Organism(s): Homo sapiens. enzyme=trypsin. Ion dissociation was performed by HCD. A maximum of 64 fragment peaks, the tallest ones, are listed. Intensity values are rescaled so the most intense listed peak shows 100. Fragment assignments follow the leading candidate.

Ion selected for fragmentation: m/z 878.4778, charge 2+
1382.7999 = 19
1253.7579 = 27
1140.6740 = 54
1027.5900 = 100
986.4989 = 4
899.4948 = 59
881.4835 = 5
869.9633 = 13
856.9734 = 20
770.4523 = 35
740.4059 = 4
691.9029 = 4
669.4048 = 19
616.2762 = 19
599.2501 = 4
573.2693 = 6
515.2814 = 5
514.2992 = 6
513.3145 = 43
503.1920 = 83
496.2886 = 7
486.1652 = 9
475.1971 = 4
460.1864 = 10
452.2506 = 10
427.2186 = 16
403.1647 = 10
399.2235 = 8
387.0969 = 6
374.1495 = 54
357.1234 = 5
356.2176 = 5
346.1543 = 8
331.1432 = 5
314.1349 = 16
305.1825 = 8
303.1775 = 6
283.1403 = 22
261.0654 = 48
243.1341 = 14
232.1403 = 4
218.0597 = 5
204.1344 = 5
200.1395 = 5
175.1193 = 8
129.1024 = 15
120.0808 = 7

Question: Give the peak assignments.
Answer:
| m/z | ion |
|---|---|
| 175.1193 | y1 +R |
| 232.1403 | y2 +G |
| 303.1775 | y3 +A |
| 513.3145 | y5 +PI |
| 669.4048 | y7 +GV |
| 770.4523 | y8 +T |
| 899.4948 | y9 +E |
| 1027.5900 | y10 +K |
| 514.2992 | y10++ |
| 1140.6740 | y11 +I |
| 1253.7579 | y12 +L |
| 1382.7999 | y13 +E |
| 691.9029 | y13++ |
| 261.0654 | b2 +[Carbamyl]-GC[Carbamidomethyl] |
| 374.1495 | b3 +L |
| 503.1920 | b4 +E |
| 616.2762 | b5 +L |
| 986.4989 | b8 +IKE |
| 496.2886 | y5-NH3 |
| 881.4835 | y9-H2O |
| 346.1543 | a3 |
| 475.1971 | a4 |
| 869.9633 | parent-NH3++ |
| 243.1341 | internal LE |
| 356.2176 | internal LEL |
| 403.1647 | internal C[Carbamidomethyl]LE |

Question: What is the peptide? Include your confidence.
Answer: [Carbamyl]-GC[Carbamidomethyl]LELIKETGVPIAGR
Reliability: confident, 99%

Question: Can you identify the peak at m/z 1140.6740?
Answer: It is y11 at m/z 1140.6740: the last 11 residues (IKETGVPIAGR), charge 1+.